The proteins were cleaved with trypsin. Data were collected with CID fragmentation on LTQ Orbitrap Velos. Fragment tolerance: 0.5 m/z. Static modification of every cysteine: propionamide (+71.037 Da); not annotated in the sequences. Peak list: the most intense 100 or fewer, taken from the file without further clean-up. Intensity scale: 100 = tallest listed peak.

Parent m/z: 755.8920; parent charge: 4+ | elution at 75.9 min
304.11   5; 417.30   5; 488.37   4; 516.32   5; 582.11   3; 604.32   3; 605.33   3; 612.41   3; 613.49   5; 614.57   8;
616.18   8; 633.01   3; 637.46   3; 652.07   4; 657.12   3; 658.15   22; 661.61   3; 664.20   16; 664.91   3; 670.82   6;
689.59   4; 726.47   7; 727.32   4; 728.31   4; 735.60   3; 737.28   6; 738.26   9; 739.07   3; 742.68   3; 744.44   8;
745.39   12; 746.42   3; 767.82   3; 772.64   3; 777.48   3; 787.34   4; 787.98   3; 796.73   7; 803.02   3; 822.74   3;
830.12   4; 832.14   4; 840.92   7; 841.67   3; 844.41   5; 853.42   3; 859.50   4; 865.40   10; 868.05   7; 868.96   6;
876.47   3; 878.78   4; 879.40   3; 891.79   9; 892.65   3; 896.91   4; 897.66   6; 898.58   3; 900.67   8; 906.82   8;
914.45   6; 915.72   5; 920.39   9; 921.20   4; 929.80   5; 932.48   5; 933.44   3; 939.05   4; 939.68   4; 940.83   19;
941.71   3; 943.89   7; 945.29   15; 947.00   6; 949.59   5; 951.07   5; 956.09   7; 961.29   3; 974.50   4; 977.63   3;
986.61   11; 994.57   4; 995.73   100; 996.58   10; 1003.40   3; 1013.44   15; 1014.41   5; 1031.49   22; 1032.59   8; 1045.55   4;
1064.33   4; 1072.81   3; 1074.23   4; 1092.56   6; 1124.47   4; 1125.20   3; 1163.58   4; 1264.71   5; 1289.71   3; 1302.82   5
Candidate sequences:
  GIASVSMQTGVPVIFGVITADTMEQAIER (99%)
Modified residues: none
Chemical formula: C131H218N34O43S2
Intensity explained: 33%
Bond coverage: 9 of 28
Observed mass: 3019.539 Da
Peak identities: y2 = 304.11 | y3 = 417.30 | y4 = 488.37 | y6 = 745.39 | y6+i = 746.42 | y7 = 876.47 | b19-H2O^2 = 920.39 | b10 = 932.48 | b10+i = 933.44 | y18-H2O^2 = 986.61 | y18^2 = 995.73 | b11-H2O or b21-H2O^2 = 1013.44 | b11 = 1031.49 | b11+i = 1032.59 | y9 = 1092.56 | y10 = 1163.58